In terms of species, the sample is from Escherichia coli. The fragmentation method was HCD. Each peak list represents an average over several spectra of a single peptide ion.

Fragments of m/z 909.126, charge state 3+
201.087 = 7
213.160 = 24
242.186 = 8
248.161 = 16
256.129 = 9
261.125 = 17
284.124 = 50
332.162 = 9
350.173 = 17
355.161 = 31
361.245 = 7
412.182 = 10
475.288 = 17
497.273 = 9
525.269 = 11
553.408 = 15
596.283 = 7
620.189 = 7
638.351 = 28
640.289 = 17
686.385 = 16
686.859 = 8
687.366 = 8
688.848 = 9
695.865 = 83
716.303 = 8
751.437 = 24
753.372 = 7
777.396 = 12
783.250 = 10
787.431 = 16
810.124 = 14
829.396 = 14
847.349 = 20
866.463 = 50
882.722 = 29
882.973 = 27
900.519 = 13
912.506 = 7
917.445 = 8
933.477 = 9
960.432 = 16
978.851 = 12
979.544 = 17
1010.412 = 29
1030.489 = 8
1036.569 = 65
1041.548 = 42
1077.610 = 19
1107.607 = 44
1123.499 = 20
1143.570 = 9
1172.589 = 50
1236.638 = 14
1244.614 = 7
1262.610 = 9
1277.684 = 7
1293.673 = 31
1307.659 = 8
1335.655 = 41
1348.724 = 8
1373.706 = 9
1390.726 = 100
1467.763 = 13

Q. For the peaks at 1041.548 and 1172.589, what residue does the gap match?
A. Difference 131.041, in line with methionine (M) (residue mass 131.040).

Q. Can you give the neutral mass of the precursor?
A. Taking the proton mass 1.00728 off the m/z and then multiplying by 3 gives 2724.356 Da.

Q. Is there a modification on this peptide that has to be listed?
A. Yes, it is modified: deamidation on N6.

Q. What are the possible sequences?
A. IVIKVN(deam)EDEMYPGEAGIDIYNLTK (99%)

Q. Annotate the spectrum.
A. 201.087 [EA internal]; 213.160 [b2]; 242.186 [IK internal]; 248.161 [y2]; 261.125 [YP internal]; 284.124 [PGE internal]; 355.161 [PGEA internal]; 361.245 [y3]; 412.182 [PGEAG internal]; 475.288 [y4]; 525.269 [PGEAGI internal]; 553.408 [b5]; 638.351 [y5]; 686.859 [y13-H2O(2+)]; 687.366 [y13-H2O(2+) M+1]; 695.865 [y13(2+)]; 751.437 [y6]; 777.396 [y14(2+)]; 866.463 [y7]; 912.506 [b8]; 979.544 [y8]; 1036.569 [y9]; 1041.548 [b9]; 1107.607 [y10]; 1172.589 [b10]; 1236.638 [y11]; 1293.673 [y12]; 1307.659 [a11]; 1335.655 [b11]; 1373.706 [y13-NH3]; 1390.726 [y13]

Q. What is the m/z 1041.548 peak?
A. The identity of the m/z 1041.548 peak is b9: the first 9 residues (IVIKVNEDE), charge 1+.